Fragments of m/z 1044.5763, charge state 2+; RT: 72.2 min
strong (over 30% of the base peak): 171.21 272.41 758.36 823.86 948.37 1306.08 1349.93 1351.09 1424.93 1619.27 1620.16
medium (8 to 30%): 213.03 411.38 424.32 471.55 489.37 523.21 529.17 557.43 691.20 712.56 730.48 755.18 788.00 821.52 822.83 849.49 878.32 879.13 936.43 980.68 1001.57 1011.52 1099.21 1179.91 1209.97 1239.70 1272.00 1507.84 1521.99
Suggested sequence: TTGPIPTAPVTTGAPLGAAAAPR (about even)
Neutral mass: 2087.138 Da
Ion assignments: y15 at 1349.93; y18 at 1619.27; y18 13C at 1620.16; y15 13C at 1351.09; y9 at 823.86; y2 at 272.41; y17 at 1521.99

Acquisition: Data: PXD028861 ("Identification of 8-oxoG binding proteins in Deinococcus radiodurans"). The sample was taken from Deinococcus radiodurans R1 = ATCC 13939 = DSM 20539. Sample details: strain: R1 (ATCC 13939); material: whole-cell lysate; genotype: wild type; treatment: 8-oxoG-modified RNA bait; medium: TGY; time: harvested at OD600 0.8; extract: RNA affinity pull-down eluate. The digest was prepared with trypsin. The peptide ions were fragmented by HCD. Low-resolution MS/MS; allow 0.5 m/z on fragment masses.